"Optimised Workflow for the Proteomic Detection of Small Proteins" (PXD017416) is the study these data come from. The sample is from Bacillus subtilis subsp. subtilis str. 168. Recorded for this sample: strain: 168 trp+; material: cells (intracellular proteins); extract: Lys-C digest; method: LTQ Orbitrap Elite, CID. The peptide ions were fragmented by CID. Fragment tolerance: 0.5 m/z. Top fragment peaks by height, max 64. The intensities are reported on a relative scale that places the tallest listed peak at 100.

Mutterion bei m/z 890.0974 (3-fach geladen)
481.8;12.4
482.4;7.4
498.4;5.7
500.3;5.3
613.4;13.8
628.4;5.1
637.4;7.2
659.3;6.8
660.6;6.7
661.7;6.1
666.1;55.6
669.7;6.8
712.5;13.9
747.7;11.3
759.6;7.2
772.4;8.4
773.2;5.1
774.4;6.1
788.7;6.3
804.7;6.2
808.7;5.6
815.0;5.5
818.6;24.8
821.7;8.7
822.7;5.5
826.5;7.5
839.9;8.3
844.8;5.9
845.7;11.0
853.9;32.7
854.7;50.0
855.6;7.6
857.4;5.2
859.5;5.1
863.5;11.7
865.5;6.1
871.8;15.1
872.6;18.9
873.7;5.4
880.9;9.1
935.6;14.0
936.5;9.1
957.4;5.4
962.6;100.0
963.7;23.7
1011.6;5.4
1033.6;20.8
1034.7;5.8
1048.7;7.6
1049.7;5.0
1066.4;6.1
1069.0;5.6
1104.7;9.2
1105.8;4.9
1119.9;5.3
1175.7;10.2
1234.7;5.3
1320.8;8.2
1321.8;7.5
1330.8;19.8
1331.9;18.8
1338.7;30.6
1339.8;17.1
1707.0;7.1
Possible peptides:
1) EDGNKIEFELYPEAAPGTVANFEK 0.90
PTMs: none
Elemental formula: C120H178N28O41
Precursor mass error: -0.0 ppm
Share of listed intensity explained: 53%
Backbone bonds with an ion: 6 of 23
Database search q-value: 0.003
Taxon: Bacillus subtilis
Observed mass: 2667.270 Da
Stretches of unproven order: E1-L10, P12-E13, G17-K24
Explained peaks: 481.8 (y9²⁺), 666.1 (y13²⁺), 747.7 (y14²⁺), 818.6 (b14²⁺), 853.9 (b15²⁺), 859.5 (y16-H2O²⁺), 865.5 (y8), 962.6 (y9), 963.7 (y9+i), 1033.6 (y10), 1034.7 (y10+i), 1104.7 (y11), 1105.8 (y11+i), 1175.7 (b10), 1320.8 (b11-H2O), 1330.8 (y13), 1331.9 (y13+i), 1338.7 (b11), 1339.8 (b11+i), 1707.0 (b15)